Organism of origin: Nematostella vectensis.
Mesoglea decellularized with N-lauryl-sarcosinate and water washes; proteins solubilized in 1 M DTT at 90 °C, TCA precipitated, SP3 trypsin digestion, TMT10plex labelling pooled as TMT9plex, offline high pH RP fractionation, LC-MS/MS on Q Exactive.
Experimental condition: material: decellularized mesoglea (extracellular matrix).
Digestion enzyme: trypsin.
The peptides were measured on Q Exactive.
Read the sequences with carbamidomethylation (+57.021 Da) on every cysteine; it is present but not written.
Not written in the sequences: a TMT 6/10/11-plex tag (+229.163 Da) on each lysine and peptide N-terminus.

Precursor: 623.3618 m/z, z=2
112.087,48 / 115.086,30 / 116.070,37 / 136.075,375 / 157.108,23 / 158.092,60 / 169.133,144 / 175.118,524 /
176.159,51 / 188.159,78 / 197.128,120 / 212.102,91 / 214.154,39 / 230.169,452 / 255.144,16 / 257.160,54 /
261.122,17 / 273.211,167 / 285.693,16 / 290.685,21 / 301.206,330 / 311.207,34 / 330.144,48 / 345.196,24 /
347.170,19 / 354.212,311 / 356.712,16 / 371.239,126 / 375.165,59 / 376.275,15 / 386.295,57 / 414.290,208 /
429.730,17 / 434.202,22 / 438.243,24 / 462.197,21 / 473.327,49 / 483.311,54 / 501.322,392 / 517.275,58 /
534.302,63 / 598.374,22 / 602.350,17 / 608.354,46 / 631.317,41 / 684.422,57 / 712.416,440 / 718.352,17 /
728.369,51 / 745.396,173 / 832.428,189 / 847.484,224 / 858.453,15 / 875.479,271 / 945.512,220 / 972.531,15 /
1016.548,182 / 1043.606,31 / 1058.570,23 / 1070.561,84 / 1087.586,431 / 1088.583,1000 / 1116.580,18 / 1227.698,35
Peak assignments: 112.087: Imm-R-NH3 | 136.075: Imm-Y | 157.108: y1-H2O | 158.092: y1-NH3 | 169.133: PV-CO internal | 175.118: y1 | 197.128: PV internal | 212.102: PN internal | 230.169: tag ion | 257.160: y2-NH3 | 261.122: YP internal | 273.211: a1 | 301.206: b1 | 354.212: y3-NH3 | 371.239: y3 | 375.165: PNY internal | 386.295: a2 | 414.290: b2 | 462.197: SPNY internal | 473.327: a3 | 483.311: b3-H2O | 501.322: b3 | 517.275: y4-NH3 | 534.302: y4 | 598.374: b4 | 631.317: y5-NH3 | 684.422: a5 | 712.416: b5 | 728.369: y6-NH3 | 745.396: y6 | 832.428: y7 | 847.484: a6 | 858.453: b6-NH3 | 875.479: b6 | 945.512: y8 | 972.531: b7
Top candidate: ALSPNYPVR (prob. 99%)
Molecular formula: C54[13C]4H93N14[15N]O15
Theoretical neutral mass: 1244.7080 Da
Explained intensity: 70%
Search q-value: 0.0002
Protein: Dystroglycan 1 (NEMVEDRAFT_v1g244701, A7SEJ5)
Residues: 739-747
Organism: Nematostella vectensis
Observed mass: 1244.709 Da
Residues whose order the peaks leave open: none